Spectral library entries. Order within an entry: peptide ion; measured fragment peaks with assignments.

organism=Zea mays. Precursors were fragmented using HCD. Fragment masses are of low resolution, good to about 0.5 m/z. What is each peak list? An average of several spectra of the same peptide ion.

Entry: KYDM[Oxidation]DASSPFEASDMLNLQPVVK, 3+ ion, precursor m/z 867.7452
1259.7 , 14
1243.7 , 13 <y11>
1159.5 , 12 <b10 isotope>
1158.6 , 23 <b10>
1134.7 , 14
1097.1 , 15
1067.0 , 12
1041.7 , 19 <y9>
1010.5 , 14
1003.7 , 14
998.6 , 13
989.6 , 15
971.6 , 20
966.5 , 15
915.5 , 19 <b8 isotope>
914.5 , 49 <b8>
910.6 , 32 <y8>
897.5 , 23
896.5 , 28 <b8-H2O>
858.8 , 18
827.4 , 16 <b7>
808.5 , 12
805.6 , 16
804.5 , 15
803.5 , 20
798.6 , 20 <y7 isotope>
797.6 , 45 <y7>
787.5 , 16
780.6 , 13
779.5 , 15
742.3 , 12
740.5 , 20 <b6>
705.5 , 13
704.5 , 16
686.5 , 16
683.6 , 23 <y6>
648.3 , 16
647.4 , 24
644.4 , 18 <b11++>
570.6 , 27 <y5>
569.5 , 12
553.4 , 23 <y5-NH3>
552.4 , 16 <y5-H2O>
497.5 , 14
462.4 , 14
443.4 , 22 <y4 isotope>
442.4 , 100 <y4>
374.3 , 22
320.2 , 19
296.2 , 16
246.2 , 22 <y2>
245.2 , 15
228.2 , 21
217.1 , 22
201.2 , 18
200.2 , 18
197.2 , 24
185.1 , 15
183.2 , 15
175.1 , 15
171.2 , 13
147.1 , 25 <y1>
136.0 , 66 <Imm-Y>
129.3 , 34 <y1-H2O>
How sure: almost certain

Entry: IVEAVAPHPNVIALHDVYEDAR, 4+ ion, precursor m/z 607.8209
1612.9 , 11 <y14 isotope>
1611.9 , 13 <y14>
1366.8 , 10
1301.7 , 9 <y11>
1212.7 , 10
1189.6 , 11 <y10 isotope>
1188.6 , 18 <y10>
1117.6 , 13 <y9>
1099.7 , 10
1005.5 , 14 <y8 isotope>
1004.5 , 32 <y8>
959.4 , 16 <y17++>
931.6 , 8
923.8 , 38 <y16++>
895.5 , 12
875.2 , 15 <y15++>
868.4 , 18 <y7 isotope>
867.5 , 46 <y7>
866.3 , 15
860.6 , 12
807.6 , 18
806.7 , 100 <y14++>
797.6 , 10 <y14-H2O++>
781.6 , 8 <b15++>
759.4 , 9
753.5 , 11 <y6 isotope>
752.5 , 32 <y6>
745.6 , 8
739.7 , 15 <y20+++>
733.9 , 14
733.2 , 17
724.0 , 10
710.5 , 9
705.5 , 11
696.6 , 16 <y19+++>
691.5 , 13
653.4 , 20 <y5>
645.8 , 14
640.1 , 18 <y17+++>
636.9 , 10
604.4 , 9
602.4 , 8
584.0 , 22 <y15+++>
503.0 , 27 <y8++>
311.3 , 16
300.2 , 25
282.2 , 12
254.2 , 8
253.2 , 9
247.2 , 10
246.3 , 94 <y2>
235.2 , 47
229.2 , 15 <y2-NH3>
213.2 , 26 <b2>
212.1 , 12
207.2 , 14 <b4++>
201.1 , 29
186.2 , 10
185.2 , 88 <a2>
183.2 , 10
175.2 , 10 <y1>
173.2 , 12
166.1 , 13
129.4 , 10
How sure: almost certain

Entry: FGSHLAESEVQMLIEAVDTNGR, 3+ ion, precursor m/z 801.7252
1429.8 , 9 <b13>
1347.6 , 9 <y12 isotope>
1346.7 , 20 <y12>
1317.7 , 11 <b12 isotope>
1316.6 , 24 <b12>
1218.8 , 14 <y11>
1186.7 , 14 <b11 isotope>
1185.6 , 38 <b11>
1160.6 , 22
1159.7 , 14
1088.7 , 12 <y10 isotope>
1087.7 , 30 <y10>
1058.6 , 15 <b10 isotope>
1057.7 , 40 <b10>
1031.6 , 10
1030.6 , 9
975.5 , 25 <y9 isotope>
974.5 , 78 <y9>
959.5 , 22 <b9 isotope>
958.5 , 57 <b9>
940.5 , 16 <b9-H2O>
916.5 , 11
862.5 , 28 <y8 isotope>
861.5 , 100 <y8>
843.5 , 18 <y8-H2O>
742.5 , 19 <b7>
733.5 , 16 <y7 isotope>
732.5 , 80 <y7>
715.5 , 18 <b13++ or y7-NH3>
701.5 , 10
662.4 , 12 <y6 isotope>
661.4 , 54 <y6>
659.0 , 34 <b12++>
650.0 , 14 <b12-H2O++>
613.4 , 10 <b6>
593.5 , 65 <b11++>
584.5 , 16 <b11-H2O++>
563.2 , 11 <y5 isotope>
562.3 , 45 <y5>
545.3 , 11 <y5-NH3>
542.4 , 12 <b5>
538.0 , 15
529.4 , 28 <b10++>
515.4 , 10
479.8 , 13 <b9++>
471.3 , 11
470.5 , 17
448.3 , 10 <y4 isotope>
447.3 , 51 <y4>
326.3 , 10
325.3 , 19
256.1 , 13
245.1 , 10
243.2 , 10
228.3 , 13
217.2 , 11
215.2 , 13 <y2-NH3 or b4++>
201.2 , 10
199.2 , 11
187.2 , 14 <b2-H2O>
159.1 , 11
157.1 , 18 <y1-H2O>
136.0 , 15
129.4 , 20
How sure: almost certain

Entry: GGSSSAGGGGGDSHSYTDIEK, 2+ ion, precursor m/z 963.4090
1550.7 , 12 <y16>
1480.7 , 15 <y15 isotope>
1479.7 , 26 <y15>
1462.7 , 9
1423.7 , 13 <y14 isotope>
1422.7 , 16 <y14>
1365.7 , 14 <y13>
1269.7 , 18
1268.7 , 19
1188.6 , 15
1174.5 , 12
1173.6 , 18
1172.6 , 32
1126.5 , 17
1125.5 , 59
1124.6 , 87
1080.6 , 9 <y9 isotope>
1079.6 , 18 <y9>
955.5 , 9
954.8 , 14
946.5 , 24
945.6 , 23
900.5 , 32
899.6 , 40
867.5 , 14
863.2 , 15 <y18++>
856.5 , 11
855.2 , 12
819.7 , 13
818.7 , 14
811.6 , 9
804.6 , 8
803.5 , 69
802.5 , 100
785.7 , 10
776.3 , 16
775.3 , 9
769.6 , 12
768.4 , 12 <y6>
740.5 , 22 <y15++>
712.4 , 9
707.3 , 10
704.9 , 14
696.5 , 11
683.3 , 12 <y13++>
658.6 , 11
657.5 , 10
605.4 , 18 <y5>
548.2 , 32
543.3 , 11 <b8-H2O>
526.5 , 10
525.2 , 12
504.3 , 12 <b7 or y4>
487.4 , 11
430.2 , 11
412.2 , 15
411.2 , 12
389.3 , 13 <y3>
358.2 , 10 <b5-H2O>
288.3 , 22
276.2 , 15 <y2>
258.1 , 13 <y2-H2O>
147.1 , 15 <y1>
129.1 , 14 <y1-H2O>
How sure: almost certain